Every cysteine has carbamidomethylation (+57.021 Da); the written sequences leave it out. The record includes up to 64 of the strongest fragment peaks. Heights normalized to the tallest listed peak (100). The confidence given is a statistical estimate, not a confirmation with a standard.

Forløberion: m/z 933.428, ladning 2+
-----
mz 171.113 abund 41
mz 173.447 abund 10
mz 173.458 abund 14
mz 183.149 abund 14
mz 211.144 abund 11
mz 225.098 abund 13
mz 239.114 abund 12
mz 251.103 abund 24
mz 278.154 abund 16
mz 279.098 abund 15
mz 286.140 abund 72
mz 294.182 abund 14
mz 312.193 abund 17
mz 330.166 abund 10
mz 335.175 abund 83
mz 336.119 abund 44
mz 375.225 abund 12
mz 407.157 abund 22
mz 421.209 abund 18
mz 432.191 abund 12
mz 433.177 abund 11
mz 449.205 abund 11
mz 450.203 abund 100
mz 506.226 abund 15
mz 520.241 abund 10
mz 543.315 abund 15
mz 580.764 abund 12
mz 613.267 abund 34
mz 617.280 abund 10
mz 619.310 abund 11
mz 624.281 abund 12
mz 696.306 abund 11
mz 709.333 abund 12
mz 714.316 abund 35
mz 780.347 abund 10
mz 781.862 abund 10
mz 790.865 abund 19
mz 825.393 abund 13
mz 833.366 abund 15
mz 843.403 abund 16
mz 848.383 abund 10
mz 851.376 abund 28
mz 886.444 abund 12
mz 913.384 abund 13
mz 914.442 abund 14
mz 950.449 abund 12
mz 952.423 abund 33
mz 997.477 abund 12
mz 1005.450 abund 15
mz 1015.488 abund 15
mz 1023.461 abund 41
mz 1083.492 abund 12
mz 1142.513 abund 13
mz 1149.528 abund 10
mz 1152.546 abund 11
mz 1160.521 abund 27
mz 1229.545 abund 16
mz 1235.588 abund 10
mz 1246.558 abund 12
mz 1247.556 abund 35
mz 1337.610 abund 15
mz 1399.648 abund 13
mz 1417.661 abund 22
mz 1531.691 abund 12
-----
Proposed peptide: AVDYGLSHATHTYN(deam)GMK
Confidence: 99%
Alternatives: none
Chemical formula: C81H120N22O27S | Explained intensity: 81% | Precursor neutral mass: 1864.841 Da
Identified fragments:
m/z 278.154: y2
m/z 335.175: y3
m/z 450.203: y4
m/z 613.267: y5
m/z 714.316: y6
m/z 851.376: y7
m/z 952.423: y8
m/z 1023.461: y9
m/z 1160.521: y10
m/z 580.764: y10++
m/z 1247.556: y11
m/z 624.281: y11++
m/z 1417.661: y13
m/z 709.333: y13++
m/z 790.865: y14++
m/z 848.383: y15++
m/z 171.113: b2
m/z 286.140: b3
m/z 449.205: b4
m/z 506.226: b5
m/z 619.310: b6
m/z 843.403: b8
m/z 914.442: b9
m/z 1015.488: b10
m/z 1152.546: b11
m/z 1531.691: b14
m/z 432.191: y4-H2O
m/z 433.177: y4-NH3
m/z 696.306: y6-H2O
m/z 833.366: y7-H2O
m/z 1005.450: y9-H2O
m/z 1142.513: y10-H2O
m/z 1229.545: y11-H2O
m/z 1399.648: y13-H2O
m/z 781.862: y14-H2O++
m/z 825.393: b8-H2O
m/z 997.477: b10-H2O
m/z 1235.588: b12-H2O
m/z 421.209: a4
m/z 886.444: a9
m/z 225.098: int(SH)
m/z 239.114: int(TH)
m/z 251.103: int(DY-CO)
m/z 279.098: int(DY)
m/z 336.119: int(DYG)

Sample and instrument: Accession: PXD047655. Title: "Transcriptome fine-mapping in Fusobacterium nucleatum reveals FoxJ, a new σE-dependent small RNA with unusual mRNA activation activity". The sample analysed here came from Fusobacterium nucleatum subsp. nucleatum ATCC 23726. The sample: strain: ATCC 23726; material: cells; genome: NZ_CP028109.1. The proteins had been digested by trypsin. Fragmentation by HCD; spectra measured on Orbitrap Fusion.